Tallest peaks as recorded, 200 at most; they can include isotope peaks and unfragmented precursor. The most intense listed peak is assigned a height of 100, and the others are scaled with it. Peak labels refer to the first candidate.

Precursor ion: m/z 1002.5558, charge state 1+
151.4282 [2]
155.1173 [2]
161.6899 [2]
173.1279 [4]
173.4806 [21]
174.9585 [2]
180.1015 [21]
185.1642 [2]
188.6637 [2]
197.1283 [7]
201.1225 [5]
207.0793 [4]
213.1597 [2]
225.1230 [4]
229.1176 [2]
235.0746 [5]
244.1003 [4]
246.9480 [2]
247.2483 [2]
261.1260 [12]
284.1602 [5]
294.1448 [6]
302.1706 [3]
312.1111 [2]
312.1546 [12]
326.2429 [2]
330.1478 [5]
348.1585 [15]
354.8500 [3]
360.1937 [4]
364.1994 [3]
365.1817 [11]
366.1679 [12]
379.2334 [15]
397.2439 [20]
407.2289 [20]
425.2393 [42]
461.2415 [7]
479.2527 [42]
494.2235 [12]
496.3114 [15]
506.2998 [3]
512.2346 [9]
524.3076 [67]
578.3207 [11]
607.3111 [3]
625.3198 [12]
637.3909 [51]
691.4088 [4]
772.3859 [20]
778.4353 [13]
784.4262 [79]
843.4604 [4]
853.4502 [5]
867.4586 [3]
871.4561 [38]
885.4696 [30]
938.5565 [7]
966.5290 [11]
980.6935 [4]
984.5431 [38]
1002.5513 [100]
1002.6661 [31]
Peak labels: y3+ (366.1679) | y4+ (479.2527) | y5+ (578.3207) | y6+ (691.4088) | y7+ (778.4353) | b2+ (225.1230) | b3+ (312.1546) | b4+ (425.2393) | b5+ (524.3076) | b6+ (637.3909) | b7+ (784.4262) | b8+ (871.4561) | y2-H2O+ (201.1225) | y3-CH4SO+ (302.1706) | y3-H2O+ (348.1585) | y4-H2O+ (461.2415) | b4-H2O+ (407.2289) | b5-H2O+ (506.2998) | b8-H2O+ (853.4502) | a2+ (197.1283) | a3+ (284.1602) | a4+ (397.2439) | a5+ (496.3114) | a8+ (843.4604) | p-CH4SO+ (938.5565) | p-H2O+ (984.5431) | p+ (1002.5513) | int. LV-CO (185.1642) | int. M(ox)S-CO (207.0793) | int. LV (213.1597) | int. M(ox)S (235.0746) | int. LM(ox) (261.1260) | int. LVL (326.2429) | int. VLM(ox) (360.1937)
Candidate sequences:
1. (pyro)-QLSLVLM(ox)SL	99%
Modified residues: cyclisation to pyroglutamate on the N-terminus and oxidation on M7 | Formula: C45H79N9O14S | Precursor error: +1.8 ppm | Share of listed intensity explained: 73% | Cleavages seen: 7 of 8

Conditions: Species: Homo sapiens. Experimental condition: run type: fraction series; strain: SK-N-MC expressing HLA-A*02:01; material: cells; health: Ewing sarcoma; treatment: untreated; extract: HLA class I peptides (bb7.2 immunoprecipitation); fraction: 7. These peptides were analyzed without prior protease digestion. Instrument of acquisition: Orbitrap Fusion.